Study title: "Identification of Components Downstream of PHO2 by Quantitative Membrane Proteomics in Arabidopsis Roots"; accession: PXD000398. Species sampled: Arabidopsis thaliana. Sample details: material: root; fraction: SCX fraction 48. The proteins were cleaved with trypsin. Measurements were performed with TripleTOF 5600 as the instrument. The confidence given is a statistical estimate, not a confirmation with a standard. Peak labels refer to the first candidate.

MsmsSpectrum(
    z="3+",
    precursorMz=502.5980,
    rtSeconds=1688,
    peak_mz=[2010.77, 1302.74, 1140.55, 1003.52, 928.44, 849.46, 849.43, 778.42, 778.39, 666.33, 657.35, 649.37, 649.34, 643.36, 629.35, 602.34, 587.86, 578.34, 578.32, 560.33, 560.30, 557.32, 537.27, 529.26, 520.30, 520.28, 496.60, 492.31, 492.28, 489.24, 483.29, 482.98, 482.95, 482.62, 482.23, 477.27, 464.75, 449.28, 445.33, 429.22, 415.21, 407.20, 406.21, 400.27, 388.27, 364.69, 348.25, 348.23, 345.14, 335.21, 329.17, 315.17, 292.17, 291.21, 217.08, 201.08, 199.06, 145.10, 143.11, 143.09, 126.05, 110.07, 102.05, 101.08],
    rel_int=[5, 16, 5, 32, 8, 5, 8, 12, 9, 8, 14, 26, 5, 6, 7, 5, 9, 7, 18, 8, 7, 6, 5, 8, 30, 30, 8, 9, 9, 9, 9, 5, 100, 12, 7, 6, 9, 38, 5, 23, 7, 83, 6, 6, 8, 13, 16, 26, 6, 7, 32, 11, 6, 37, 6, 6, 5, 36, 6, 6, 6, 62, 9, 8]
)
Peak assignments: y1 at 291.21 | y2 at 348.23 | y3 at 449.28 | y4 at 578.32 | y5 at 649.37 | y6 at 778.42 | y7 at 849.43 | b1 at 292.17 | b2 at 407.20 | b3 at 520.30 | b4 at 657.35 | b4++ at 329.17 | b5++ at 364.69 | b6++ at 429.22 | b8++ at 529.26 | b9-H2O at 1140.55 | a4 at 629.35 | p-H2O+++ at 496.60
Possible peptides: {"[iTRAQ4plex]-FDLHAEAETGK[iTRAQ4plex]": "99%"}
Calculated monoisotopic mass: 1504.7765 Da
Precursor mass error: -2.9 ppm
Matched intensity: 41%
Bond coverage: 10 of 10
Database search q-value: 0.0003
Neutral mass: 1504.772 Da